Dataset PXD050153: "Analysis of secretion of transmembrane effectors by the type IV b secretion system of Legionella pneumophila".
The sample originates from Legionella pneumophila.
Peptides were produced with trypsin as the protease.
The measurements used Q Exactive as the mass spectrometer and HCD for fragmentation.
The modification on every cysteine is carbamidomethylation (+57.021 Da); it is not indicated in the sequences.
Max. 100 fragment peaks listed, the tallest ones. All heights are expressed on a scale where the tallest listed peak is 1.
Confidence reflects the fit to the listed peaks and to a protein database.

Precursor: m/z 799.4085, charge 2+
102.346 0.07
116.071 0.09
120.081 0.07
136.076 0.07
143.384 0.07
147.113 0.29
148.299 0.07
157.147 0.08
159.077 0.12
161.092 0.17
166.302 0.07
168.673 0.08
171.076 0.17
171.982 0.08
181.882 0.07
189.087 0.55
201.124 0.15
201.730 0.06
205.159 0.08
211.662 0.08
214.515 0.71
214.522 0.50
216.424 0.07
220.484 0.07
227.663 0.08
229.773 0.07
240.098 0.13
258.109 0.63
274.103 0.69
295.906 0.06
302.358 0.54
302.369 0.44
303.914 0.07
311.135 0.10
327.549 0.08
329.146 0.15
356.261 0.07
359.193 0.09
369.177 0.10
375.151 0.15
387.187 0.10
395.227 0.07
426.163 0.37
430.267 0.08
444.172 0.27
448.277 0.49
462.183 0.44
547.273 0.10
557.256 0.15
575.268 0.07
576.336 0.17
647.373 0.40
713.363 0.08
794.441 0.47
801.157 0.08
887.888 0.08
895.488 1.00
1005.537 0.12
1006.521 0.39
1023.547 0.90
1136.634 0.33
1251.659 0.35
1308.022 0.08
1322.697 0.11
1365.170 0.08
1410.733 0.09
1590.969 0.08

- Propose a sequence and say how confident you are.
  STSADIQTFAQSTIK
P(correct): 0.99
Could also be: none in contention

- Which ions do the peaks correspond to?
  {"120.081": "imm. F", "147.113": "y(1)", "159.077": "internal-SA", "161.092": "a(2)", "171.076": "b(2)-18", "189.087": "b(2)", "258.109": "b(3)-18", "274.103": "internal-SAD", "329.146": "b(4)-18", "375.151": "internal-TSAD", "387.187": "internal-SADI", "430.267": "y(4)-18", "444.172": "b(5)-18", "448.277": "y(4)", "462.183": "b(5)", "547.273": "a(6)", "557.256": "b(6)-18", "575.268": "b(6)", "576.336": "y(5)", "647.373": "y(6)", "794.441": "y(7)", "895.488": "y(8)", "1005.537": "y(9)-18", "1006.521": "y(9)-17", "1023.547": "y(9)", "1136.634": "y(10)", "1251.659": "y(11)", "1322.697": "y(12)"}